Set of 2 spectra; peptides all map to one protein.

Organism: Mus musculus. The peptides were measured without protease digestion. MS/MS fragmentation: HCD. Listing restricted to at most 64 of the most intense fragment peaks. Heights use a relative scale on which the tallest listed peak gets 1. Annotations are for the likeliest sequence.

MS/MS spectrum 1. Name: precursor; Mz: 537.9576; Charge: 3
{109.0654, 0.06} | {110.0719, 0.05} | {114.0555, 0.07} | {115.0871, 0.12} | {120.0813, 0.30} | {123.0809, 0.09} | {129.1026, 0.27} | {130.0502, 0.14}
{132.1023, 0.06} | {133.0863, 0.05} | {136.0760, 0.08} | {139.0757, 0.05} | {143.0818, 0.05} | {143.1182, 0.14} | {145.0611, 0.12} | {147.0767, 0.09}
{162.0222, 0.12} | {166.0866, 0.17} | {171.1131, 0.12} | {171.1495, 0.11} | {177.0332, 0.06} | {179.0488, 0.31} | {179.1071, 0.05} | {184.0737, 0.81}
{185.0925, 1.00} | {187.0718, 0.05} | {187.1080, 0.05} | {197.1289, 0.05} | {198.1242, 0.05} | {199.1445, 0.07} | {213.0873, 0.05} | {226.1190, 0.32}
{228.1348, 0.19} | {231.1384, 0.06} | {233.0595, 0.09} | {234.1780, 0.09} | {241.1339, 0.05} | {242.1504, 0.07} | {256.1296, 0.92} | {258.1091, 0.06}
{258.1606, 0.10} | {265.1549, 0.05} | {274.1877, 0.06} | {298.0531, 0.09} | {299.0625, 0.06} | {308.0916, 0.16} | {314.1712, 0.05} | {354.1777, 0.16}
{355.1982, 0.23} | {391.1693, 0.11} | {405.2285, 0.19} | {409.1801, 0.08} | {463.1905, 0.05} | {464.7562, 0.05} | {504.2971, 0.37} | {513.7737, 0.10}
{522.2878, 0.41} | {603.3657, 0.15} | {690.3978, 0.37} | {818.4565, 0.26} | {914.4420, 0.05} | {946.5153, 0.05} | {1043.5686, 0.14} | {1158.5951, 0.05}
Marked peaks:
274.19,y2
405.23,y3
504.30,y4
603.37,y5
690.40,y6
818.46,y7
946.52,y8
1043.57,y9
522.29,y9²⁺
1158.60,y10
114.06,b1
185.09,b2
256.13,b3
355.20,b4
464.76,y8-H2O²⁺
513.77,y9-NH3²⁺
228.13,a3
115.09,internal-AA-CO
143.08,internal-AA
143.12,internal-AV-CO
171.11,internal-AV
171.15,internal-VV-CO
187.11,internal-SV
198.12,internal-PQ-CO
199.14,internal-VV
213.09,internal-DP
226.12,internal-PQ
242.15,internal-AAV
314.17,internal-VVD
354.18,internal-PQQ
ID: [Acetyl]-AAAVVDPQQSVVMRV 0.99

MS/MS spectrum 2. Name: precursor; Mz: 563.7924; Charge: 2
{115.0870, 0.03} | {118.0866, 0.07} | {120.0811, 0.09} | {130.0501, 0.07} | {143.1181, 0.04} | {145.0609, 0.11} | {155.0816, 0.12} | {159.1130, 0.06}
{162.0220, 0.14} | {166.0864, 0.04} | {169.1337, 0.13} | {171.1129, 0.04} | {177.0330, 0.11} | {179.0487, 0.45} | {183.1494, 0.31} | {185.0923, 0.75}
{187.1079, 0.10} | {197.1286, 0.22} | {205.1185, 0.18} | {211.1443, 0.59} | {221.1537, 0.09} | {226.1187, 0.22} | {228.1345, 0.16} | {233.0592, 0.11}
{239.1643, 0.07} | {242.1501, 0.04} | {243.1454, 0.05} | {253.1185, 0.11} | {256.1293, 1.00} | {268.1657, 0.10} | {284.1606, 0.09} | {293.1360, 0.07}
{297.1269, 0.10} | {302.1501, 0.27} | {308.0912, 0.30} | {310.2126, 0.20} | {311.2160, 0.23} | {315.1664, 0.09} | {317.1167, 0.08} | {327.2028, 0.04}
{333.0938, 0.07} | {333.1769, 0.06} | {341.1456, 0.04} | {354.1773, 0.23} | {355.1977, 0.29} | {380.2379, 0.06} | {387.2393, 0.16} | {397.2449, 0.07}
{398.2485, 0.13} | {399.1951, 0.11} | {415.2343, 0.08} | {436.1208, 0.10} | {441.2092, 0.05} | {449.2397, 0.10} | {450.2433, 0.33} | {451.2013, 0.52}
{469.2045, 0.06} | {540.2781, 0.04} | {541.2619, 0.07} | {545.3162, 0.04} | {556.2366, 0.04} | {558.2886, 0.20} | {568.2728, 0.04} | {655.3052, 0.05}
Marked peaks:
118.09,y1
205.12,y2
333.18,y3
558.29,y5
185.09,b2
256.13,b3
355.20,b4
187.11,y2-H2O
315.17,y3-H2O
540.28,y5-H2O
541.26,y5-NH3
655.31,y6-H2O
228.13,a3
327.20,a4
242.15,internal-AAV
341.15,internal-DPQ
354.18,internal-PQQ
441.21,internal-PQQS
469.20,internal-DPQQ
ID: [Acetyl]-AAAVVDPQQSV 0.99

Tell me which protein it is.
Perilipin-2 (Plin2, P43883).

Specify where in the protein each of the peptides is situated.
AAAVVDPQQSV (2-12), AAAVVDPQQSVVMRV (2-16).

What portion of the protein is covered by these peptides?
Residue count: 15 covered of 425 total (4%).